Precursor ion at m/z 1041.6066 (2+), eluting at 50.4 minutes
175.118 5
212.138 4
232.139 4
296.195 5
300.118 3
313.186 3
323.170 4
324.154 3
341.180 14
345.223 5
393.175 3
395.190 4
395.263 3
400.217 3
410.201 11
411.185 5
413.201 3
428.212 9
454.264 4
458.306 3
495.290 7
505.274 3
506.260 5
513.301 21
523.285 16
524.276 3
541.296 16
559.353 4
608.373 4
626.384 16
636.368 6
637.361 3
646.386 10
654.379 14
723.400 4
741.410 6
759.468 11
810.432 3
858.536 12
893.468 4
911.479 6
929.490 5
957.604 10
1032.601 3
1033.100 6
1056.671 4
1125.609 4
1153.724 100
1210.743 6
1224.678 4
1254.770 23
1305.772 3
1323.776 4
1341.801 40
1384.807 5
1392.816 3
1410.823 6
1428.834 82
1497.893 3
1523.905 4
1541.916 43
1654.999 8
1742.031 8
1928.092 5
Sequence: (+26)-KGESLLSSTPVVVLSTILGR
Estimated probability: 0.60
Alternatives: nothing close
Peaks accounted for: 1153.724 -> y11, 1428.834 -> y14, 1541.916 -> y15, 1341.801 -> y13, 1254.770 -> y12, 513.301 -> a5, 541.296 -> b5, 626.384 -> a6, 523.285 -> b5-H2O, 654.379 -> b6, 341.180 -> b3, 858.536 -> y8, 759.468 -> y7, 410.201 -> b4-H2O, 646.386 -> y6, 957.604 -> y9, 428.212 -> b4, 1654.999 -> y16, 1742.031 -> y17, 636.368 -> b6-H2O, 1033.100 -> precursor-NH3++, 1410.823 -> y14-H2O, 741.410 -> b7, 911.479 -> b9-H2O, 929.490 -> b9, 1928.092 -> y19, 175.118 -> y1, 296.195 -> PVV internal, 345.223 -> y3, 411.185 -> b4-NH3, 723.400 -> b7-H2O, 1523.905 -> y15-H2O, 1056.671 -> y10, 232.139 -> y2, 559.353 -> y5, 212.138 -> b2, 1224.678 -> b12, 1125.609 -> b11, 323.170 -> b3-H2O, 1032.601 -> precursor-H2O++, 458.306 -> y4, 313.186 -> a3, 395.263 -> PVVV internal, 400.217 -> a4, 324.154 -> b3-NH3, 810.432 -> b8-H2O

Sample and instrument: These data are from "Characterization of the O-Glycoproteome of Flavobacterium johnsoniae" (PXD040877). Species sampled: Flavobacterium johnsoniae UW101. Recorded for this sample: strain: UW101; material: soluble fraction; extract: SDS-PAGE gel bands, trypsin digest. The protease used was trypsin. The spectra were recorded on Orbitrap Fusion Lumos.